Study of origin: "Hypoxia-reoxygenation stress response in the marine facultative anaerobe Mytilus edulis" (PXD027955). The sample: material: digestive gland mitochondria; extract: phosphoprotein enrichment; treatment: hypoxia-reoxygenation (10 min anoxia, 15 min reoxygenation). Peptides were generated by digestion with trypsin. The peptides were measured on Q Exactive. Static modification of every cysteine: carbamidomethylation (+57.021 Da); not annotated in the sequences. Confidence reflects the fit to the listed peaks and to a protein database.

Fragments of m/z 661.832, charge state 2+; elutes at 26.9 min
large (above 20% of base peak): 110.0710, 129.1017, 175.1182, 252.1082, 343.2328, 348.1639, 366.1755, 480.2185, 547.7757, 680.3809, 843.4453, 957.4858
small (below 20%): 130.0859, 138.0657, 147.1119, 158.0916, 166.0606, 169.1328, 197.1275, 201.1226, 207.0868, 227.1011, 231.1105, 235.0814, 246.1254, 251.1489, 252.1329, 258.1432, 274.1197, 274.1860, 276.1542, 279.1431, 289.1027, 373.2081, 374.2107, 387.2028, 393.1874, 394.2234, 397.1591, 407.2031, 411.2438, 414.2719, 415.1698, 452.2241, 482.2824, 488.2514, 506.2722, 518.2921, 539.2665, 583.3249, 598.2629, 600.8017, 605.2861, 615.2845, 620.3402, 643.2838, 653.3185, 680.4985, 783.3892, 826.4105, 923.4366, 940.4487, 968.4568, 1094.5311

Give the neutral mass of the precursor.
The m/z less the proton mass (1.00728), all multiplied by 2, is 1321.649 Da.

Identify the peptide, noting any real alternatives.
#1 DIHNYPTAHVR, probability 99%

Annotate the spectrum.
m/z 110.07: imm. H
m/z 158.09: y1-NH3
m/z 175.12: y1
m/z 201.12: a2
m/z 251.15: int IH
m/z 252.11: int HN
m/z 274.19: y2
m/z 348.16: b3-H2O
m/z 366.18: b3
m/z 407.20: int PTAH
m/z 411.24: y3
m/z 415.17: int HNY
m/z 452.22: a4
m/z 480.22: b4
m/z 482.28: y4
m/z 506.27: int PTAHV
m/z 539.27: y9-NH3++
m/z 547.78: y9++
m/z 583.32: y5
m/z 615.28: a5
m/z 643.28: b5
m/z 653.32: precursor-NH3++
m/z 680.38: y6
m/z 826.41: y7-NH3
m/z 843.45: y7
m/z 957.49: y8